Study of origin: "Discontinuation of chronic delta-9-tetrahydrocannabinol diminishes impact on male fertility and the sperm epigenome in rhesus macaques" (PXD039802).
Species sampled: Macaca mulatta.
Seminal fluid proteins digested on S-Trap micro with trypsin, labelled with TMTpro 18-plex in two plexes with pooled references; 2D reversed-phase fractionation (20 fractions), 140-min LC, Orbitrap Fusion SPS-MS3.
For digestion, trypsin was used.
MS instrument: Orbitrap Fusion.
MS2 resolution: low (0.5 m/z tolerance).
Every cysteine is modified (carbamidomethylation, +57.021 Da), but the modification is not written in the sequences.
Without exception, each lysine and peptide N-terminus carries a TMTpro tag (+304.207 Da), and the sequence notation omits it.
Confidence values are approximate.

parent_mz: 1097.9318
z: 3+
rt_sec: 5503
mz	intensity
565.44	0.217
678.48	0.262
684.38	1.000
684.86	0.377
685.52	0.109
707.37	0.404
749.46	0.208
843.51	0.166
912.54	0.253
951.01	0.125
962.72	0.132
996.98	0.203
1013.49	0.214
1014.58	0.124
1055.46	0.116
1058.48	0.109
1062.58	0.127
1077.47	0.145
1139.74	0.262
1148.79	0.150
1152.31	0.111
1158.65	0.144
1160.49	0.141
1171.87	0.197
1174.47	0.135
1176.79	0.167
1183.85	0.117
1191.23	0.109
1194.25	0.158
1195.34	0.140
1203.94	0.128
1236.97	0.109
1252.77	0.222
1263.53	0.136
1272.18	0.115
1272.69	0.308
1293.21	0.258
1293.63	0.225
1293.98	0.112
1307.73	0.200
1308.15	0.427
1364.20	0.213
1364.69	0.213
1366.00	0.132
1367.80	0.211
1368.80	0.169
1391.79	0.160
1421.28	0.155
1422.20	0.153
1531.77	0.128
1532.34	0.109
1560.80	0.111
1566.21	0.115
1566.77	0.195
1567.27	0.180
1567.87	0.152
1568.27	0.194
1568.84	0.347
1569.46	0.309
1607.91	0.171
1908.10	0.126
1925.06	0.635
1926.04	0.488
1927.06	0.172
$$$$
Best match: SSIDIKN(deam)GFISESQYTYALNK (98%)
Modifications: deamidation on N7 | Theoretical neutral mass: 3290.7856 Da | Precursor mass error: -3.7 ppm | Share of listed intensity explained: 50% | Cleavages seen: 13 of 20 | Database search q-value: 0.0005 | From protein: Complement factor H (CFH, H9H3P6) | Location: 451-471 | Stretches of unproven order: S1-D4, G8-I10, S11-E12, S13-Q14
Annotation: 565.44 [y2]; 678.48 [y3]; 684.38 [b7++]; 707.37 [b4]; 749.46 [y4]; 912.54 [y5]; 951.01 [b12++]; 1013.49 [y6]; 1014.58 [y6 M+1]; 1058.48 [b14++]; 1158.65 [y7-H2O]; 1176.79 [y7]; 1236.97 [y16++]; 1252.77 [b6]; 1272.18 [b17++]; 1293.21 [y17++]; 1308.15 [b18++]; 1364.20 [b19++]; 1367.80 [b7]; 1368.80 [b7 M+1]; 1391.79 [y9]; 1421.28 [b20++]; 1607.91 [y11]; 1925.06 [y14]; 1926.04 [y14 M+1]